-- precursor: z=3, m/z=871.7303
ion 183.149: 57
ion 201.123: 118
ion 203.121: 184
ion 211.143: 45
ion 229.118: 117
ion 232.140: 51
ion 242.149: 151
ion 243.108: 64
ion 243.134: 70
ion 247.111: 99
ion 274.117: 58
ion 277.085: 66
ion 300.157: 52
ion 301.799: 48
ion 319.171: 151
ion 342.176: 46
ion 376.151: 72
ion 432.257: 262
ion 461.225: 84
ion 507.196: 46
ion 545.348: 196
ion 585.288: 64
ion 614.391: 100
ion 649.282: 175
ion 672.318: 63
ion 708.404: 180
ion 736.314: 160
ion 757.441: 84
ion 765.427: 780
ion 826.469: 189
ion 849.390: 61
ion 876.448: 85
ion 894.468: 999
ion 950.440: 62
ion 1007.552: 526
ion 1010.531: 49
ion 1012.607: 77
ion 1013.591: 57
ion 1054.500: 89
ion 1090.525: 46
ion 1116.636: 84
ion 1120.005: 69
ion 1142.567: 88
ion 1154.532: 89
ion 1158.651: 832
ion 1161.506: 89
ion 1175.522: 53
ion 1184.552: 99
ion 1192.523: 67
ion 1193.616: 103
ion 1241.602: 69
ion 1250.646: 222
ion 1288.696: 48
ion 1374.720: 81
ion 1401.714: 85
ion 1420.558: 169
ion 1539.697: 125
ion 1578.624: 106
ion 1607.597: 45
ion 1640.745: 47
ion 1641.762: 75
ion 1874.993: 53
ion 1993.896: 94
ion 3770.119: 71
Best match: VM(ox)EMLSEHTC(cam)EGWLEGYILSGR
Confidence in the match: firm
PTMs: oxidation on M2 and carbamidomethylation on C10 | Chemical formula: C112H173N29O37S3 | Precursor error: -0.7 ppm
Labelled peaks:
201.123,int. LS
232.140,y_2
243.134,int. LE
247.111,b_2
277.085,int. M(ox)E
300.157,int. LEG
319.171,y_3
376.151,b_3
432.257,y_4
507.196,b_4
545.348,y_5
708.404,y_6
765.427,y_7
876.448,y_8-H2O
894.468,y_8
1007.552,y_9
1175.522,y_20-NH3^2
1193.616,y_10
1250.646,y_11
1420.558,b_12
1539.697,y_13
1640.745,y_14
1641.762,y_14 isotope
1993.896,y_17
Likely interfering peptide: GAIISAAGDSTWAATSGFTLSPEEM(ox)K, 3+, precursor 872.08. Ions: b_3 242.149, y_5 649.282, y_6 736.314, y_10 1154.532

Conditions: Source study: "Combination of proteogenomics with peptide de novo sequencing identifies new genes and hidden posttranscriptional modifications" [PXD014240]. Species sampled: Sordaria macrospora. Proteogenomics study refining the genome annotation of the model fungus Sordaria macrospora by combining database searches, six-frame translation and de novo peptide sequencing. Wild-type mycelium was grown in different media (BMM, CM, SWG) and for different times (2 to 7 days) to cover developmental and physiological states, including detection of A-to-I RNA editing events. Experimental condition: strain: R19027 (wild type); genotype: wild type; genome: PRJNA391581; material: mycelium; time: 7 days; medium: BMM liquid medium; method: trypsin digestion, pH 8. Enzyme: trypsin.